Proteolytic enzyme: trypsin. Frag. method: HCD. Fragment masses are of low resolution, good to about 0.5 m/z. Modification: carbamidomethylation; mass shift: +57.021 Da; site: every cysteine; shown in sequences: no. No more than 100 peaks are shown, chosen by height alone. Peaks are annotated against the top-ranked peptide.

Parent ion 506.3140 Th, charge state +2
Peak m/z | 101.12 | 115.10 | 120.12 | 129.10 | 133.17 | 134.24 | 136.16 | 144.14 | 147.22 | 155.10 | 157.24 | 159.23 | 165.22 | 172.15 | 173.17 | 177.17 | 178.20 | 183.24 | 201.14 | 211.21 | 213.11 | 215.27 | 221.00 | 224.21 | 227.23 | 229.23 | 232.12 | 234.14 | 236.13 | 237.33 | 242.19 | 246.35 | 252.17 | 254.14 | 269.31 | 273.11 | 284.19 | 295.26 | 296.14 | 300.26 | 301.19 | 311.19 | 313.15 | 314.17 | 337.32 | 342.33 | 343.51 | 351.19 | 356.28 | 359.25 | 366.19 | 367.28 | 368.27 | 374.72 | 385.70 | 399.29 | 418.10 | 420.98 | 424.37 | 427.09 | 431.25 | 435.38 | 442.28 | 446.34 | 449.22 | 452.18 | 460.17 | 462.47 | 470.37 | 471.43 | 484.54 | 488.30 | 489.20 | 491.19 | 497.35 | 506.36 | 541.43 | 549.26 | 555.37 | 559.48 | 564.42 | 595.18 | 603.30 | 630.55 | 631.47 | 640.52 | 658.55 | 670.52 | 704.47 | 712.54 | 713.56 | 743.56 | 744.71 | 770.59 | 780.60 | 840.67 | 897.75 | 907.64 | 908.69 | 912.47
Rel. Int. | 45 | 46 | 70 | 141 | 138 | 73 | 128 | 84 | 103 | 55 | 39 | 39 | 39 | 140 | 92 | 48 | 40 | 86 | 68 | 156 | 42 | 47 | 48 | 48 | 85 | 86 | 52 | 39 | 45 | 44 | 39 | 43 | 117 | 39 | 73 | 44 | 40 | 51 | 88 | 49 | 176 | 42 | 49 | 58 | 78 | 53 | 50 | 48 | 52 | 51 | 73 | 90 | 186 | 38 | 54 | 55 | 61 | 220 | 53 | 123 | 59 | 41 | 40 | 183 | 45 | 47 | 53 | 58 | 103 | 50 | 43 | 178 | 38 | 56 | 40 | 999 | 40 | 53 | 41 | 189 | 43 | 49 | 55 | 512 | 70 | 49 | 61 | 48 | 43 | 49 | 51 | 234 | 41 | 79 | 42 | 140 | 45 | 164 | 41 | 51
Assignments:
ion	m/z
a(2)	144.14
y(1)	147.22
b(2)-NH3	155.10
b(2)	172.15
y(2)-NH3	229.23
y(2)	246.35
b(3)-NH3	252.17
b(3)	269.31
y(3)-NH3	342.33
y(3)	359.25
y(8)++	420.98
b(5)-H2O	435.38
y(4)	446.34
prec-H2O++	497.35
y(5)-H2O	541.43
y(5)	559.48
y(6)	630.55
y(6) 13C	631.47
y(7)	743.56
y(7) 13C	744.71
y(8)	840.67
y(9)	897.75
Peptide candidates:
1. NGPLAISLVK	very high, 99%
Error: +1.0 ppm
Neutral mass: 1010.613 Da
Residues whose order the peaks leave open: none